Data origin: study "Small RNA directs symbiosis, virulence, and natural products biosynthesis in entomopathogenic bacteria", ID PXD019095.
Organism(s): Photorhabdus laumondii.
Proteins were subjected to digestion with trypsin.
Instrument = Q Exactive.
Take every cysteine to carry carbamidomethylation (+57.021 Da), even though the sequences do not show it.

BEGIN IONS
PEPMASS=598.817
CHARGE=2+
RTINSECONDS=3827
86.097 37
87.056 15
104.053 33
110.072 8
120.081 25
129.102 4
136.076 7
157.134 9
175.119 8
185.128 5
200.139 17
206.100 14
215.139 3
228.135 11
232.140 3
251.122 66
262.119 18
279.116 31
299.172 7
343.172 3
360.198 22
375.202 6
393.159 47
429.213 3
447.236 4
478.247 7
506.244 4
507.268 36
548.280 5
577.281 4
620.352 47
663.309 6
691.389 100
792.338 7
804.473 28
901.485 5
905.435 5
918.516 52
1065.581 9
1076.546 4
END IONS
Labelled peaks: 175.12: y(1) | 232.14: y(2) | 360.20: y(4) | 507.27: y(5) | 620.35: y(6) | 691.39: y(7) | 804.47: y(8) | 918.52: y(9) | 1065.58: y(10) | 279.12: b(2) | 393.16: b(3) | 506.24: b(4) | 577.28: b(5) | 343.17: y(4)-NH3 | 901.49: y(9)-NH3 | 251.12: a(2) | 478.25: a(4) | 157.13: internal IA-CO | 185.13: internal IA | 200.14: internal NI-CO | 228.14: internal NI | 262.12: internal FN | 299.17: internal NIA | 375.20: internal FNI | 86.10: immonium L/I | 87.06: immonium N | 104.05: immonium M | 120.08: immonium F
Peptide matches:
1. MFNIALFGAGR, 0.99
PTMs: none | Chemical formula: C55H85N15O13S | Monoisotopic mass: 1195.6172 Da | Explained intensity: 90% | From protein: Inositol 2-dehydrogenase (iolG, A0A6L9JH77) | Location: 1-11 | Observed mass: 1195.619 Da